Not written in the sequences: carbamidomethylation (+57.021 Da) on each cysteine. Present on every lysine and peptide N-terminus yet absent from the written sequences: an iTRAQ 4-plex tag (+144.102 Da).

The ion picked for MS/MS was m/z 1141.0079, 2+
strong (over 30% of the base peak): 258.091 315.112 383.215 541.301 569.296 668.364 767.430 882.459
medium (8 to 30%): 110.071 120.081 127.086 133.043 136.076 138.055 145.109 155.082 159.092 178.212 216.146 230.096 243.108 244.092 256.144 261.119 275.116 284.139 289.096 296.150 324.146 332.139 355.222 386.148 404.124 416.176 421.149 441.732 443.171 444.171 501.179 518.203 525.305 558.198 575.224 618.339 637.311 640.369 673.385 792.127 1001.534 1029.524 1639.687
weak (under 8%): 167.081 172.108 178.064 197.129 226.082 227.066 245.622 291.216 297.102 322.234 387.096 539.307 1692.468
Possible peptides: {"THWVVDFYAPWCGPCQN": "99%"}
PTMs: only the fixed ones | Backbone bonds with an ion: 10 of 16 | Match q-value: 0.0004 | Protein's organism: Mus musculus | Measured neutral mass: 2280.001 Da | Peptide ends: one end was not made by the enzyme | Residues the ladder does not order: T1-H2, Y8-C12, Q16-N17
Annotated peaks: b3 = 569.296, b4 = 668.364, b6 = 882.459, a3 = 541.301, CGP internal = 315.112, b2 = 383.215, PC internal = 258.091, b5 = 767.430, PW internal = 284.139, PCQ internal = 386.148, y4-NH3 = 501.179, PC-CO internal = 230.096, PW-CO internal = 256.144, b7 = 1029.524, y4 = 518.203, CQ internal = 289.096, a4 = 640.369, y2 = 261.119, immonium C(cam) = 133.043, tag ion = 145.109, PWC internal = 444.171, GPCQ internal = 443.171, y2-H2O = 243.108, y2-NH3 = 244.092, GP-CO internal = 127.086, immonium W = 159.092, y5 = 575.224, immonium Y = 136.076, y3-NH3 = 404.124, immonium H = 110.071, GP internal = 155.082, y5-NH3 = 558.198, a7 = 1001.534, y3 = 421.149, a2 = 355.222, HW internal = 324.146, immonium F = 120.081, HW-CO internal = 296.150

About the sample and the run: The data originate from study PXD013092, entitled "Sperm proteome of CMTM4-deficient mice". Species of origin: Mus musculus. Conditions of this sample: material: sperm; itraq mix: Cmtm4 knockout and wild type. Digestion protease: trypsin. These spectra were measured on Q Exactive.